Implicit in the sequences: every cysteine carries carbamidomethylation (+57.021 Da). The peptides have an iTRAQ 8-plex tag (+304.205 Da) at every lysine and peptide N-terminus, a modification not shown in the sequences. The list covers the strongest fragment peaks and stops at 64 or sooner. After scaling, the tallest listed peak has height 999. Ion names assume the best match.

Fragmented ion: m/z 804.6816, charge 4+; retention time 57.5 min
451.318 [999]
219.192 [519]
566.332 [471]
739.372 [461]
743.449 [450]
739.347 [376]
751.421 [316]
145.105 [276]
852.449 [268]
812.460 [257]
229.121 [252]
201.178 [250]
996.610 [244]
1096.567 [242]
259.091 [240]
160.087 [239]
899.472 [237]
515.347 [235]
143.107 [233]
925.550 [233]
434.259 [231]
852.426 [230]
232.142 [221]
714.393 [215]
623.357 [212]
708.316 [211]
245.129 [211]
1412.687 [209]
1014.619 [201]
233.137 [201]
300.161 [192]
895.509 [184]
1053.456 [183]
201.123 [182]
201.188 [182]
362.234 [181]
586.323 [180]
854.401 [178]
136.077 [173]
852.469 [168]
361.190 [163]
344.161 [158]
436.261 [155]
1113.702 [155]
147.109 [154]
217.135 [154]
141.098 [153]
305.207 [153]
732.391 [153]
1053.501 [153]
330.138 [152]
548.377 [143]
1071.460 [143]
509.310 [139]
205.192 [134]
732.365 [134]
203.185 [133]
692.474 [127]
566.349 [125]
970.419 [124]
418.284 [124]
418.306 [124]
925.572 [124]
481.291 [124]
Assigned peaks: 451.32 = y1 +K, 566.35 = y2 +D, 623.36 = y3 +G, 751.42 = y4 +Q, 436.26 = b1 +M, 739.37 = b4 +STD, 852.45 = b5 +I, 1096.57 = b7 +PF
What it could be:
1. MSTDIPFILDALQSSDVVEVQGDK, high
PTMs: only the fixed ones | Formula: C127[13C]14H231N33[15N]2O47S | Monoisotopic mass: 3214.6893 Da | Mass error: +2.5 ppm | Explained intensity: 20% | Bonds covered: 8 of 23 | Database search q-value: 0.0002 | Order taken from the database: S2-D4, P6-F7, I8-V20

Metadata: The origin of the sample is Arachis hypogaea. Recorded for this sample: run type: fraction series; material: shell; extract: high-pH reversed-phase peptide fraction; itraq channels: mixed treatment conditions. Enzyme used for proteolysis: trypsin. Spectra from TripleTOF 5600.